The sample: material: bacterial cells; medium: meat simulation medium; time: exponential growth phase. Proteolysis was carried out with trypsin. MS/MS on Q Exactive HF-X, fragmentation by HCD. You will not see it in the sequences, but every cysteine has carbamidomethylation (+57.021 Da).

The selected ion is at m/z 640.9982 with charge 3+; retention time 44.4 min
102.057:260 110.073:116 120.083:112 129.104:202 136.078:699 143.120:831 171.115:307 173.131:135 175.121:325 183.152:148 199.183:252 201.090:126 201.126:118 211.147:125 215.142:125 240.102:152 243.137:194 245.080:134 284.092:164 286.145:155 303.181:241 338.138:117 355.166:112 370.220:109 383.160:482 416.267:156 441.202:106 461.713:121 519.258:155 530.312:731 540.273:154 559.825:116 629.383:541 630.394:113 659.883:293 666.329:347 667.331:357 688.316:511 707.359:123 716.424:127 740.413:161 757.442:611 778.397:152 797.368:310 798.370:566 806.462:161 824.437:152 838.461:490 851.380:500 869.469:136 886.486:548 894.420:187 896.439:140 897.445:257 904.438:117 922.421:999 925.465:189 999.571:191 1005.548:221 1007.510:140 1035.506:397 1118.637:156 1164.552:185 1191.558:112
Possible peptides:
1. RLCEEYALEQVNIQR (99%)
Formula: C81H133N25O27S
Mass error: +10.6 ppm
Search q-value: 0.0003
Protein match: Isoleucine--tRNA ligase (ileS, A0AAW9KAK8)
Residues whose order the peaks leave open: R1-E5
Peaks accounted for: 102.057 is immonium E | 136.078 is immonium Y | 175.121 is y1 | 215.142 is LE-28 internal | 243.137 is LE internal | 303.181 is y2 | 416.267 is y3 | 461.713 is b7^2 | 530.312 is y4 | 629.383 is y5 | 688.316 is b5 | 740.413 is y6-17 | 757.442 is y6 | 851.380 is b6 | 886.486 is y7 | 894.420 is a7 | 922.421 is b7 | 999.571 is y8 | 1007.510 is a8 | 1035.506 is b8 | 1164.552 is b9